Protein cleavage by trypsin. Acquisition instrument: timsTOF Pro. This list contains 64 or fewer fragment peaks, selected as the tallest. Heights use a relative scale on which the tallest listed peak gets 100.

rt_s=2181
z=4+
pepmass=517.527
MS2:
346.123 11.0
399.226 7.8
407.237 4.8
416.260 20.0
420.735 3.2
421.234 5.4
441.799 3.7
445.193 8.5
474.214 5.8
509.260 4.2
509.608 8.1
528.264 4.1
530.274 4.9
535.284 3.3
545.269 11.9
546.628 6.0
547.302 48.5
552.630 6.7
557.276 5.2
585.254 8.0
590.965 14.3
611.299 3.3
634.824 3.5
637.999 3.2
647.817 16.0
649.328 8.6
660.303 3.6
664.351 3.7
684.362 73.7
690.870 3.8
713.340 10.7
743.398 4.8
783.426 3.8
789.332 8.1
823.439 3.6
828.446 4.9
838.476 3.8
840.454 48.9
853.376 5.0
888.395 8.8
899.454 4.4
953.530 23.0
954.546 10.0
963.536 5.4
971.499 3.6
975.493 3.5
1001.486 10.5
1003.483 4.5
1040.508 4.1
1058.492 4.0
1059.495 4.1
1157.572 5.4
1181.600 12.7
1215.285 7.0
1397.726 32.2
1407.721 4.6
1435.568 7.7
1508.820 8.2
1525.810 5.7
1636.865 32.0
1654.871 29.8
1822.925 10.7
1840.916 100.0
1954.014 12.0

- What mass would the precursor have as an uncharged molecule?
  Applying (m/z − 1.00728) × 4 yields 2066.079 Da.

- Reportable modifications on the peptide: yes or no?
  No, none to report.

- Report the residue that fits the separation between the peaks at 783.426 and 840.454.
  With a residue mass of 57.021, glycine (G) matches the gap of 57.028.

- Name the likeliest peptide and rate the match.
  - ILADEKTDEVLGVHMIGAR (very strong)

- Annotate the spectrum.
  416.260 is y4, 547.302 is y5, 684.362 is y6, 783.426 is y7, 840.454 is y8, 420.735 is y8²⁺, 953.530 is y9, 1397.726 is y13, 1525.810 is y14, 1654.871 is y15, 1840.916 is y17, 1954.014 is y18, 530.274 is y5-NH3, 823.439 is y8-NH3, 1636.865 is y15-H2O, 1822.925 is y17-H2O, 346.123 is TDE internal, 399.226 is EVLG internal, 407.237 is LGVH internal, 445.193 is TDEV internal

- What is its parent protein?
  Dihydrolipoyl dehydrogenase (SAMN05444388_106129, A0A1M5Q0I2), residues 399 to 417 (shared; other genes: 1).

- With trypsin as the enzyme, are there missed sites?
  Yes, 1: after K6.

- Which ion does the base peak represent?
  Ion y17 is the peak at m/z 1840.916: the last 17 residues (ADEKTDEVLGVHMIGAR), charge 1+.

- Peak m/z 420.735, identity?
  m/z 420.735 is assigned as y8²⁺, that is, the last 8 residues (GVHMIGAR), charge 2+.